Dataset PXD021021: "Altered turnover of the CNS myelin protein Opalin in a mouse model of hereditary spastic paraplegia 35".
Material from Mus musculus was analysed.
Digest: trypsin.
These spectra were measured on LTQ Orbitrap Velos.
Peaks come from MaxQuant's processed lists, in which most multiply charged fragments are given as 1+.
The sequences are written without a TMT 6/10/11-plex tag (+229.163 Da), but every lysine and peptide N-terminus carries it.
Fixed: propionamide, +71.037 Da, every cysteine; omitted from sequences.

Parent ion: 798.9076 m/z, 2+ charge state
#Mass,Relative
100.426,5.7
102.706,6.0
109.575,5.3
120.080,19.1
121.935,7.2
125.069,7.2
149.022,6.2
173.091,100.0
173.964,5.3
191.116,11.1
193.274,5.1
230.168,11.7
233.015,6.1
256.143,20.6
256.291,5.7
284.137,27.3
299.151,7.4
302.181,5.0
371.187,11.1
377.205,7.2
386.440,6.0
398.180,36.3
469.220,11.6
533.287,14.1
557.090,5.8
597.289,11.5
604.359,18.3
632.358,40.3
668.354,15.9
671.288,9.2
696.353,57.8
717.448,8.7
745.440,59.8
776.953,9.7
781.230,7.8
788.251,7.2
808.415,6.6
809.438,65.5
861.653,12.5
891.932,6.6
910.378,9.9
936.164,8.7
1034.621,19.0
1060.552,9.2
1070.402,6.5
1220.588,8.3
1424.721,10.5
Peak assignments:
| m/z | ion |
|---|---|
| 173.091 | y2 |
| 809.438 | b5 |
| 745.440 | b5-CH4SO |
| 696.353 | b4 |
| 632.358 | b4-CH4SO |
| 398.180 | internal PWN |
| 120.080 | imm F |
| 533.287 | b3-CH4SO |
| 230.168 | intact tag |
| 469.220 | internal PWNA |
| 597.289 | b3 |
| 1424.721 | b10 |
| 1220.588 | y11 |
| 377.205 | b1 |
Candidate sequences: {"M[Oxidation]YGVLPWNAFPG": "toss-up, 45%"}
Measured neutral mass: 1595.801 Da